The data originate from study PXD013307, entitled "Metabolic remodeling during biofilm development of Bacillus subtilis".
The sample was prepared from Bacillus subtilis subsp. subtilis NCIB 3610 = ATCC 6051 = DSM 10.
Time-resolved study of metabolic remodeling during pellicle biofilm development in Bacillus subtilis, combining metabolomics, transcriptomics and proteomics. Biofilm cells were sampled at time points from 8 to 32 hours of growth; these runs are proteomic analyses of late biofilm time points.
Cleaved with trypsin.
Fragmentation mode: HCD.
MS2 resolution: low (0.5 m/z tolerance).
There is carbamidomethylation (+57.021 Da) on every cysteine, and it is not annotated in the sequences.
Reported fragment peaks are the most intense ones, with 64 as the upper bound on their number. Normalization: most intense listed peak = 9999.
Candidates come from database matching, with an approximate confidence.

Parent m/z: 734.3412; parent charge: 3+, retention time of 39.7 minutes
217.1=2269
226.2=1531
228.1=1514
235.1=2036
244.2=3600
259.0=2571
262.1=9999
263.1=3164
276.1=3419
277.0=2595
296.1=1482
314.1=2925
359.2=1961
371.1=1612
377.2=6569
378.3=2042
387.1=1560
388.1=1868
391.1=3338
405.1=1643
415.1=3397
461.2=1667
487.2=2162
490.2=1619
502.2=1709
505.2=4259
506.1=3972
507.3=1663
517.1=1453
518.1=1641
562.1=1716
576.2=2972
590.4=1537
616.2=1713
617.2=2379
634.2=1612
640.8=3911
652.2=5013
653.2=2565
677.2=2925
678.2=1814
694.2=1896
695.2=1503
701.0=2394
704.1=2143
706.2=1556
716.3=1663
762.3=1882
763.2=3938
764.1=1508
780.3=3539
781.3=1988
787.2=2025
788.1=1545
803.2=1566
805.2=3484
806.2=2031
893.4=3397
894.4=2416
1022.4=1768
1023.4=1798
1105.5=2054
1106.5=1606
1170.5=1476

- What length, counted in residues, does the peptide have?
  The peptide has 18 residues.

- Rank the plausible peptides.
  1. TPTDFDQVQM(ox)EIQFKDDK, 99%

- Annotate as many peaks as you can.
  y2 = 262.1, y3 = 377.2, y4 = 505.2, y5 = 652.2, y6 = 780.3, y7 = 893.4, y8 = 1022.4, y12 2+ = 763.2, b4 = 415.1, b5 = 562.1, b6 = 677.2, b7 = 805.2, b10 2+ = 590.4, y4-H2O = 487.2, y6-H2O = 762.3, a4 = 387.1, y3 iso1 = 378.3, y5 iso1 = 653.2, y6 iso1 = 781.3, b7 iso1 = 806.2, y7 iso1 = 894.4